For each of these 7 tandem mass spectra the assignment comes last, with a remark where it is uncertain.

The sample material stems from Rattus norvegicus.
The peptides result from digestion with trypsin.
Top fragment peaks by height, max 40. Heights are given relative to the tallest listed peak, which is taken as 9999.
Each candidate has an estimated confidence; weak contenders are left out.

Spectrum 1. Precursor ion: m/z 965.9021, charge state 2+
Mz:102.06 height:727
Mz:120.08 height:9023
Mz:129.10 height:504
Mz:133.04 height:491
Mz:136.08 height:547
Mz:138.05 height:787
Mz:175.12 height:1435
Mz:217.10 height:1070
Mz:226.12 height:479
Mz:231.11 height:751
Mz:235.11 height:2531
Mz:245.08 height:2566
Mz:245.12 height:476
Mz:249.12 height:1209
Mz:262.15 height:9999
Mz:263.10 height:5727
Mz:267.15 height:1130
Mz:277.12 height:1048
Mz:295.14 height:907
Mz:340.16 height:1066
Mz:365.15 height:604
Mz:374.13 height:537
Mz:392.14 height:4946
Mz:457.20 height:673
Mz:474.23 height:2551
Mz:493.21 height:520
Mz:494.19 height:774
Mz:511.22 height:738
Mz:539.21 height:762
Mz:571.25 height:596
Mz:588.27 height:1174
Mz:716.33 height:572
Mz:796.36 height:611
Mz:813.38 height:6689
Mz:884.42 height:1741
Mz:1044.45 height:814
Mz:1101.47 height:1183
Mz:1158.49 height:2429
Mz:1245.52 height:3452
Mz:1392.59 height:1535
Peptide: FDEFFSGGC(+57.02)APGANPDSR
Conf.: 0.99
Monoisotopic mass: 1929.7952 Da
Peak identities:
- 102.06: immonium E
- 120.08: immonium F
- 133.04: immonium C(cam)
- 175.12: y1
- 226.12: internal-APG
- 235.11: a2
- 245.08: internal-DE
- 245.12: y2-NH3
- 249.12: internal-EF-CO
- 262.15: y2
- 263.10: b2
- 267.15: internal-FF-CO
- 277.12: internal-EF
- 295.14: internal-FF
- 340.16: internal-PGAN
- 374.13: b3-H2O
- 392.14: b3
- 457.20: y4-NH3
- 474.23: y4
- 511.22: a4
- 539.21: b4
- 571.25: y5-NH3
- 588.27: y5
- 716.33: y7
- 796.36: y8-NH3
- 813.38: y8
- 884.42: y9
- 1044.45: y10
- 1101.47: y11
- 1158.49: y12
- 1245.52: y13
- 1392.59: y14

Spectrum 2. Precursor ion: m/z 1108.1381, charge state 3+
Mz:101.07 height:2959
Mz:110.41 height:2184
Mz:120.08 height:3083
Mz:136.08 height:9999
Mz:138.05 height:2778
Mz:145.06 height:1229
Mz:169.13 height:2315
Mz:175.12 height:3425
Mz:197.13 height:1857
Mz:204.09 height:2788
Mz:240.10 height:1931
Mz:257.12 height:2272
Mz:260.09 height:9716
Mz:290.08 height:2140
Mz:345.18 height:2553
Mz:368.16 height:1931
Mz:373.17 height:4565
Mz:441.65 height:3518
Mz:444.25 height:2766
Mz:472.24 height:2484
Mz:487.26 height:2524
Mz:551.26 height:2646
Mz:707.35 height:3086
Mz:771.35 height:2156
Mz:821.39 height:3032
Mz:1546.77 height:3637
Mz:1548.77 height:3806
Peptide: SGDLVFDPVSAFDSGEYYC(+57.02)EAQNGYGTAM(+15.99)R
Conf.: 0.60
Peak identities:
- 101.07: immonium Q
- 120.08: immonium F
- 136.08: immonium Y
- 145.06: b2
- 169.13: internal-PV-CO
- 175.12: y1
- 197.13: internal-PV
- 260.09: b3
- 290.08: internal-C(+57.02)E
- 345.18: a4
- 373.17: b4
- 444.25: a5
- 472.24: b5
- 487.26: y5-CH4SO
- 551.26: y5
- 707.35: y7-CH4SO
- 771.35: y7
- 821.39: y8-CH4SO

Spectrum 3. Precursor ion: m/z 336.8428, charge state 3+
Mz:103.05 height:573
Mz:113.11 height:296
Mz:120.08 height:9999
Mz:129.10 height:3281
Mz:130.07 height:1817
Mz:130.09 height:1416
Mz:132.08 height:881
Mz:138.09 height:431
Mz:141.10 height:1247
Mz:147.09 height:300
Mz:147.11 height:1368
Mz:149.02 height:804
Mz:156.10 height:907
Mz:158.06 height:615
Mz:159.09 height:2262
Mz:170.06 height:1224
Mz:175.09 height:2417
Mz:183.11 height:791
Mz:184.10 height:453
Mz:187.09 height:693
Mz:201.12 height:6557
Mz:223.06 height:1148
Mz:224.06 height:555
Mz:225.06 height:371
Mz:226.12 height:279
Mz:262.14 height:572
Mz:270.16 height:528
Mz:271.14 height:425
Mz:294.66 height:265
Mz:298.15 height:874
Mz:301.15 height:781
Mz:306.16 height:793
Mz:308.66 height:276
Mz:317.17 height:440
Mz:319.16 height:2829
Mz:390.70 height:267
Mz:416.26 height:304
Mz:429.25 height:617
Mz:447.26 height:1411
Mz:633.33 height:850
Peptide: DLFWKGDK
Conf.: 0.99
Monoisotopic mass: 1007.5076 Da
Peak identities:
- 120.08: immonium F
- 129.10: y1-H2O
- 130.09: y1-NH3
- 147.11: y1
- 159.09: immonium W
- 201.12: a2
- 262.14: y2
- 301.15: y3-H2O
- 308.66: y5-NH3++
- 317.17: y5++
- 319.16: y3
- 390.70: y6++
- 429.25: y4-H2O
- 447.26: y4
- 633.33: y5

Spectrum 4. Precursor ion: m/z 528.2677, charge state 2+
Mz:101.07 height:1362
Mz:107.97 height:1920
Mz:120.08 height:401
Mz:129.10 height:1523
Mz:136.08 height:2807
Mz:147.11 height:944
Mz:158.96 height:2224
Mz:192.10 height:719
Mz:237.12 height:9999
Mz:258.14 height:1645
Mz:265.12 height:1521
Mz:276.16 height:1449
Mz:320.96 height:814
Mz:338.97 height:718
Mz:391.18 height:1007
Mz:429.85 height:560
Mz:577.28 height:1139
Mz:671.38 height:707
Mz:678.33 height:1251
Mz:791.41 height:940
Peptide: TYLTSVDEK
Conf.: 0.99
Monoisotopic mass: 1054.5183 Da
Peak identities:
- 129.10: y1-H2O
- 136.08: immonium Y
- 147.11: y1
- 237.12: a2
- 258.14: y2-H2O
- 265.12: b2
- 276.16: y2
- 391.18: y3
- 577.28: y5
- 678.33: y6
- 791.41: y7

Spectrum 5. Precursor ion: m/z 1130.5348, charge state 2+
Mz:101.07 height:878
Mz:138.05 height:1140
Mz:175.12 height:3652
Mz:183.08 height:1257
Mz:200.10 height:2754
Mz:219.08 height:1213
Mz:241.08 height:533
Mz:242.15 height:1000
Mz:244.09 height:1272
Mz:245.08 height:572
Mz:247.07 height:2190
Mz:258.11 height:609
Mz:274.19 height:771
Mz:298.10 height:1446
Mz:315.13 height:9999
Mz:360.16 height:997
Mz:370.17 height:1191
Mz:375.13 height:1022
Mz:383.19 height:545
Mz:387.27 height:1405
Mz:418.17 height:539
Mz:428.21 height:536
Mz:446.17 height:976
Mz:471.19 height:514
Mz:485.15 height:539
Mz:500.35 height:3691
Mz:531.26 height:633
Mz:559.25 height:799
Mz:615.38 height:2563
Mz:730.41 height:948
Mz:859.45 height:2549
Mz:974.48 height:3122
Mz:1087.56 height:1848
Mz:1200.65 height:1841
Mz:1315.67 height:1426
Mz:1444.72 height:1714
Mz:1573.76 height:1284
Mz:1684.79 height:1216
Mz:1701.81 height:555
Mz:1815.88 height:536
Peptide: AQDMLQEEDLIDEDDILVR
Conf.: 0.99
Monoisotopic mass: 2259.0577 Da
Peak identities:
- 101.07: immonium Q
- 175.12: y1
- 183.08: b2-NH3
- 200.10: b2
- 219.08: internal-DM-CO
- 242.15: internal-LQ
- 244.09: internal-QD
- 245.08: internal-ED
- 247.07: internal-DM
- 258.11: internal-QE
- 274.19: y2
- 298.10: b3-NH3
- 315.13: b3
- 360.16: internal-DML
- 375.13: internal-QDM
- 387.27: y3
- 418.17: a4
- 446.17: b4
- 500.35: y4
- 531.26: a5
- 559.25: b5
- 615.38: y5
- 730.41: y6
- 859.45: y7
- 974.48: y8
- 1087.56: y9
- 1200.65: y10
- 1315.67: y11
- 1444.72: y12
- 1573.76: y13
- 1684.79: y14-NH3
- 1701.81: y14

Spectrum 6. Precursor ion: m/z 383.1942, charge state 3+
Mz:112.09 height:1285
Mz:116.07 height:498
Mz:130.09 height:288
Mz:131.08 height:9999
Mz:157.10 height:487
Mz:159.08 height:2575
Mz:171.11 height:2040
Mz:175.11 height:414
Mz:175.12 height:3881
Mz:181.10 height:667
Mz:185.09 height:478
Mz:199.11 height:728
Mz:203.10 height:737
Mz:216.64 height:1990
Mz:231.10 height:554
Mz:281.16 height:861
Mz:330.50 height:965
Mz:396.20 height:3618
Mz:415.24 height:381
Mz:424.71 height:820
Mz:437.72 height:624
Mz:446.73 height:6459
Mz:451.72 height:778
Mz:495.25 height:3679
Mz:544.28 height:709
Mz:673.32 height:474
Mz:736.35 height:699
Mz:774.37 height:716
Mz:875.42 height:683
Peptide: SAPTTEETRR
Conf.: 0.99
Monoisotopic mass: 1146.5629 Da
Peak identities:
- 112.09: immonium R-NH3
- 131.08: a2
- 159.08: b2
- 171.11: internal-PT-CO
- 175.11: internal-TT-CO
- 175.12: y1
- 181.10: internal-PT-H2O
- 185.09: internal-TT-H2O
- 199.11: internal-PT
- 203.10: internal-TT
- 216.64: y3++
- 231.10: internal-TE
- 281.16: y4++
- 330.50: y8+++
- 396.20: y6++
- 415.24: y3-NH3
- 437.72: y7-H2O++
- 446.73: y7++
- 495.25: y8++
- 544.28: y4-NH3
- 673.32: y5-NH3
- 774.37: y6-NH3
- 875.42: y7-NH3

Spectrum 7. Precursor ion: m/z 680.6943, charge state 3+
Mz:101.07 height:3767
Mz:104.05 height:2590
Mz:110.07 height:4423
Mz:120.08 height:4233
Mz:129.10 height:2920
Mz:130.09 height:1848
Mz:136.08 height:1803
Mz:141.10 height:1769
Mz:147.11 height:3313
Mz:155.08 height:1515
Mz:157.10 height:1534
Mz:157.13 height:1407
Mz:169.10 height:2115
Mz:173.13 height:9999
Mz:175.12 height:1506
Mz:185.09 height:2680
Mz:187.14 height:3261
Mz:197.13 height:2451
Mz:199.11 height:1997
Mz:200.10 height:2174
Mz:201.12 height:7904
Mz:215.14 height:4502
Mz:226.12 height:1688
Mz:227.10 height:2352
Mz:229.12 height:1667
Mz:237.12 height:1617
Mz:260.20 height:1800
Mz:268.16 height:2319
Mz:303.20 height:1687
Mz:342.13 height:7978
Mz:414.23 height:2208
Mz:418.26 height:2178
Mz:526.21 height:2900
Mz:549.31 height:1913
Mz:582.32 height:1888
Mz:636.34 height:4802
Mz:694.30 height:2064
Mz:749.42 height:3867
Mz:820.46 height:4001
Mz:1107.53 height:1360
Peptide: LTAQPAPSPEDLALSMGTIK
Conf.: 0.99
Monoisotopic mass: 2039.0609 Da
Peak identities:
- 101.07: immonium Q
- 104.05: immonium M
- 129.10: y1-H2O
- 130.09: y1-NH3
- 141.10: internal-PA-CO
- 147.11: y1
- 157.10: internal-PS-CO
- 169.10: internal-PA
- 185.09: internal-PS
- 187.14: a2
- 197.13: b2-H2O
- 199.11: internal-PE-CO
- 200.10: internal-AQ
- 201.12: y4-NH3++
- 215.14: b2
- 226.12: internal-QP
- 227.10: internal-PE
- 229.12: internal-DL
- 260.20: y2
- 268.16: b3-H2O
- 342.13: internal-PED
- 414.23: b4
- 418.26: y4
- 526.21: internal-PSPED
- 549.31: y5
- 582.32: b6
- 636.34: y6
- 749.42: y7
- 820.46: y8
- 1107.53: b11